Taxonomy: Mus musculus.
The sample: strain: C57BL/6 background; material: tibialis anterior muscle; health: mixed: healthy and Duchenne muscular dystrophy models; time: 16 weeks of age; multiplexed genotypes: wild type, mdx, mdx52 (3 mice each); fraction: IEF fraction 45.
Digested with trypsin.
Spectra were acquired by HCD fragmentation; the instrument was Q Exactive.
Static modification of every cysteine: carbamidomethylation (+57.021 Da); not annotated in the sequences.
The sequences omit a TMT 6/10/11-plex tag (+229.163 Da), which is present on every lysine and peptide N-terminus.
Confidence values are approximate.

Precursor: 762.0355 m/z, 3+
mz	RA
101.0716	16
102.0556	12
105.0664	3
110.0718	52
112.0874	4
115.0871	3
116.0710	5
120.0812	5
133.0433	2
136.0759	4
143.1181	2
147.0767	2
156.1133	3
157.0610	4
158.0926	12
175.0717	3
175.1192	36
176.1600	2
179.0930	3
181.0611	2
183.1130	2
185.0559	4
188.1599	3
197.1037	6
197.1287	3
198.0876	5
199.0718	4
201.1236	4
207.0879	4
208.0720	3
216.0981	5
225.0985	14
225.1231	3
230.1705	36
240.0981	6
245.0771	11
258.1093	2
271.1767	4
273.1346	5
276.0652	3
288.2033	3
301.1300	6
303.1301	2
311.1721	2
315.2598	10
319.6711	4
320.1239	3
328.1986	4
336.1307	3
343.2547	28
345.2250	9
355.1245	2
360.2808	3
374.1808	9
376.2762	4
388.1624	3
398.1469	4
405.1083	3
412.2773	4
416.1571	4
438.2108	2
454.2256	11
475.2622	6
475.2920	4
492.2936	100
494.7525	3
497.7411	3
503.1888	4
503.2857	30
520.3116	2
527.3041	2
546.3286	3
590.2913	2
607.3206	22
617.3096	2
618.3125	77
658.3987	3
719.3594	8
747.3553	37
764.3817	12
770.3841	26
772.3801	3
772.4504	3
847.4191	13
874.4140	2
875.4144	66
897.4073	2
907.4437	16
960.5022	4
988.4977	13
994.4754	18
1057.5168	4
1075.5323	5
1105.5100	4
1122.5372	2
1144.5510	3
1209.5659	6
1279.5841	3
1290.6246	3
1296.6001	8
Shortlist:
  LCDEQLSSQSHYDFGLR, probability 99%
Modified residues: only the fixed ones; Theoretical neutral mass: 2283.0793 Da; Error: +2.4 ppm; Bonds covered: 16 of 16; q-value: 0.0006; Precursor neutral mass: 2283.085 Da
Assigned peaks: 101.0716 = imm(Q), 102.0556 = imm(E), 110.0718 = imm(H), 112.0874 = imm(R-17), 120.0812 = imm(F), 133.0433 = imm(C(cam)), 136.0759 = imm(Y), 147.0767 = internal SS-28, 157.0610 = internal SS-18, 158.0926 = y1-17, 175.0717 = internal SS, 175.1192 = y1, 183.1130 = internal LS-18, 197.1037 = internal SH-28, 198.0876 = internal SQ-18, 201.1236 = internal LS, 207.0879 = internal SH-18, 216.0981 = internal SQ, 225.0985 = internal SH, 230.1705 = cleaved tag, 240.0981 = internal EQ-18, 245.0771 = internal DE, 258.1093 = internal EQ, 271.1767 = y2-17, 273.1346 = internal HY-28, 276.0652 = internal CD, 288.2033 = y2, 301.1300 = internal HY, 303.1301 = internal SSQ, 315.2598 = a1, 320.1239 = internal DFG, 328.1986 = y3-17, 343.2547 = b1, 345.2250 = y3, 388.1624 = internal SHY, 405.1083 = internal CDE, 416.1571 = internal HYD, 454.2256 = y7^2+, 475.2622 = y4-17, 475.2920 = a2, 492.2936 = y4, 497.7411 = y8^2+, 503.1888 = internal SHYD, 503.2857 = b2, 590.2913 = y5-17, 607.3206 = y5, 618.3125 = b3, 719.3594 = a4, 747.3553 = b4, 770.3841 = y6, 847.4191 = a5, 875.4144 = b5, 907.4437 = y7, 960.5022 = a6, 988.4977 = b6, 994.4754 = y8, 1057.5168 = b7-18, 1075.5323 = b7, 1105.5100 = y9-17, 1122.5372 = y9, 1144.5510 = b8-18, 1209.5659 = y10, 1290.6246 = b9, 1296.6001 = y11